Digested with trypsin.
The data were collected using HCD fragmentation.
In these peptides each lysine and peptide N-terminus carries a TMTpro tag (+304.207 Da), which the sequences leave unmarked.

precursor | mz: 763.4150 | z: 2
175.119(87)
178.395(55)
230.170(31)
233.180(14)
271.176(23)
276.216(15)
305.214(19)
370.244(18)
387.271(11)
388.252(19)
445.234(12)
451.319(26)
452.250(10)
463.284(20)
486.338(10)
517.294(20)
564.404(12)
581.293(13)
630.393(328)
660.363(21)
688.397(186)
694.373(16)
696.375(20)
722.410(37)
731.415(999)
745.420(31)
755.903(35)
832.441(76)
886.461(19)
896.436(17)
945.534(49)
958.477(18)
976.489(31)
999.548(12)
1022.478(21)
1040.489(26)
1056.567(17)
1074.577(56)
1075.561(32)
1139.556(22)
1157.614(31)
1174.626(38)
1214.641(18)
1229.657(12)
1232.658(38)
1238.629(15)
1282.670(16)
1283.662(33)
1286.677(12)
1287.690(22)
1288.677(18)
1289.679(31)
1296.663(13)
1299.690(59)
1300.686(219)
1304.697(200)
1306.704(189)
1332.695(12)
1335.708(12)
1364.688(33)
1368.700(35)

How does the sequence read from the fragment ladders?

For precursor m/z 763.4150 and charge 2+: neutral mass 1524.815 Da.

Starting from water plus a proton (19.018), the y series reads from the C-terminus:
y1 175.119: +156.101 = R
y3 387.271: +212.152 = possibly L/I + V (order not shown)
y4 486.338: +99.067 = V
y6 630.393: +144.055 = possibly G + S (order not shown)
y7 745.420: +115.027 = D
y9 945.534: +200.114 = possibly L/I + S, or T + V (order not shown)
y10 1074.577: +129.043 = E
Delta (MH+ - last y): 451.25 = M(+15.99) with the terminal +304.21

The b-ion series, read from the N-terminus, with a start of 1.007 (one proton):
b1 452.250: +451.243 = M(+15.99) with the terminal +304.21
b2 581.293: +129.043 = E
b3 694.373: +113.080 = L/I
b5 896.436: +202.063 = possibly A + M, or C + V, or D + S (order not shown)
b7 1040.489: +144.053 = possibly G + S (order not shown)
b8 1139.556: +99.067 = V
b9 1238.629: +99.073 = V
Beyond the last b ion, up to the whole peptide (MH+, less water): 269.18 = possibly L/I + R (order not shown)

Across the two ladders, b 694.373 to the complement of y 745.420: 87.04 = S
Across the two ladders, b 1238.629 to the complement of y 175.119: 113.08 = L/I

What the steps support is M[+15.9949]ELSD<144.053>VVLR; they leave the rest open. Mass does not tell L from I, so L stands for either.

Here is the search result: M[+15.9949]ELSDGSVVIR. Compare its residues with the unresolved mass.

Gap 144.053 -> GS (144.053)
Its calculated mass is 1524.814 Da, and the precursor gives 1524.815.

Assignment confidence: 99%
Peak labels:
- y1, 175.12
- y3, 387.27
- y4, 486.34
- y6, 630.39
- y7, 745.42
- y9, 945.53
- y10, 1074.58
- b1, 452.25
- b2, 581.29
- b3, 694.37
- b5, 896.44
- b7, 1040.49
- b8, 1139.56
- b9, 1238.63
- y2-NH3, 271.18
- y3-NH3, 370.24
- y10-H2O, 1056.57
- b2-CH4SO, 517.29
- b5-CH4SO, 832.44
- b7-CH4SO, 976.49
- b7-H2O, 1022.48
- b8-CH4SO, 1075.56
- b9-CH4SO, 1174.63
- parent-CH4SO++, 731.42
- cleaved tag, 305.21